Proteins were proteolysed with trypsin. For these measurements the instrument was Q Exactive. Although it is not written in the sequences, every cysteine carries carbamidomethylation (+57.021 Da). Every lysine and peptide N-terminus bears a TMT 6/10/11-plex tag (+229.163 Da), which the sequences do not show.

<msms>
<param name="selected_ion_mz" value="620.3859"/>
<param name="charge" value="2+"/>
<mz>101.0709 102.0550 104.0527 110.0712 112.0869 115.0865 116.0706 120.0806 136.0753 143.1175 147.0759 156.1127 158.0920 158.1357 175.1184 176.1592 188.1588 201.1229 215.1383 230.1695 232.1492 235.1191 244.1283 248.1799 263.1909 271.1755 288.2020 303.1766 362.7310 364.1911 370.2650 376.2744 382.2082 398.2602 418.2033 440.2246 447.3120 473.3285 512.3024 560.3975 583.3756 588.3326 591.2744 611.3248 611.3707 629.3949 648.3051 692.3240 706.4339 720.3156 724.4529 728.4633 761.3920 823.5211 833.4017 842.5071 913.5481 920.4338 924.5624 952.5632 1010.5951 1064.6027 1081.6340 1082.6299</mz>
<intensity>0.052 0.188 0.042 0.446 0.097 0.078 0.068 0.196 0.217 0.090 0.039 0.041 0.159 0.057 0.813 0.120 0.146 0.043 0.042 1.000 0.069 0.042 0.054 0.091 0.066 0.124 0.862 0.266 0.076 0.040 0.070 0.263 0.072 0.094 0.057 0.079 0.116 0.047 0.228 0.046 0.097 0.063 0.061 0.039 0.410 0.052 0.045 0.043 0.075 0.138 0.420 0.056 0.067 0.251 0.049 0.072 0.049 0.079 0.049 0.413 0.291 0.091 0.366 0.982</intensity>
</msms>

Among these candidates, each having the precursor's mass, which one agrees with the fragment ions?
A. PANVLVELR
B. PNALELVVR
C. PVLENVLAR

The answer is A. Count the b and y ions that match: 12 for A, 4 for B and 2 for C.

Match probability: 99%
Fragment annotation:
imm. E	102.0550
imm. R-NH3	112.0869
y1-NH3	158.0920
y1	175.1184
intact tag	230.1695
y2-NH3	271.1755
y2	288.2020
a2	370.2650
b2	398.2602
b3	512.3024
a4	583.3756
b4	611.3707
y5	629.3949
b5	724.4529
y6	728.4633
b6	823.5211
y7	842.5071
y8	913.5481
a7	924.5624
b7	952.5632